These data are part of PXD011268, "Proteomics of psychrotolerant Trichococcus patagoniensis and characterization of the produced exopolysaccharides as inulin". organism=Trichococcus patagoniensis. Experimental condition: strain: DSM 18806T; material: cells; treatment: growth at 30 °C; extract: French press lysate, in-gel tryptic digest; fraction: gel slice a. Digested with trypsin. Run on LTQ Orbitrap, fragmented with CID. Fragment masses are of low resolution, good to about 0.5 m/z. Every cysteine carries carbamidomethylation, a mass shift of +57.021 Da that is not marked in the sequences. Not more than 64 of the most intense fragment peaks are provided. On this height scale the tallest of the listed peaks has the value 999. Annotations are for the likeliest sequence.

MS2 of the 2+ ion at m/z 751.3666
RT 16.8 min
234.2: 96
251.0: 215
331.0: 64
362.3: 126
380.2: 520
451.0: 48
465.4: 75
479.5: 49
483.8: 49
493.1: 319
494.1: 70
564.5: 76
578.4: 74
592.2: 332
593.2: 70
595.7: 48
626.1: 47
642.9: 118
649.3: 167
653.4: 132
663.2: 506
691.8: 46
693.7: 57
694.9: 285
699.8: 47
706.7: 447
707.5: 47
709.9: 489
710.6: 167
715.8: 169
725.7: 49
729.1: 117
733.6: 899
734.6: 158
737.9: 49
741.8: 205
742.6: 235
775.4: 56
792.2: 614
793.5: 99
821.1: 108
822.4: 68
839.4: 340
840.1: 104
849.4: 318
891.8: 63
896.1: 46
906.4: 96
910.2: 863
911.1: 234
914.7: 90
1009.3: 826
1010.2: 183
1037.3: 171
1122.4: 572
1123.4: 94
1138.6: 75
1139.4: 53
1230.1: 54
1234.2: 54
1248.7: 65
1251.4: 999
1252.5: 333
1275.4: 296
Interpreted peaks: 839.4: y8, 910.2: y9, 1009.3: y10, 1122.4: y11, 1251.4: y12, 626.1: y12++, 694.9: y13++, 251.0: b2, 380.2: b3, 493.1: b4, 592.2: b5, 663.2: b6, 792.2: b7, 849.4: b8, 906.4: b9, 1037.3: b10, 1138.6: b11, 1275.4: b12, 706.7: b13++, 494.1: b4 iso1, 593.2: b5 iso1, 911.1: y9 iso1, 1010.2: y10 iso1, 1123.4: y11 iso1, 1139.4: b11 iso1, 1252.5: y12 iso1
Match: LHEIVAEGGMTHHA
Match confidence: 0.99
Modifications: none
Molecular formula: C64H100N20O20S
Calculated mass: 1500.7143 Da
Mass error: +2.9 ppm
Backbone bonds with an ion: 13 of 13
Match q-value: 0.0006
From protein: V-type ATP synthase alpha chain (atpA, A0A2T5IRF4)
Species: Trichococcus patagoniensis
Precursor neutral mass: 1500.719 Da
Residues whose order the peaks leave open: none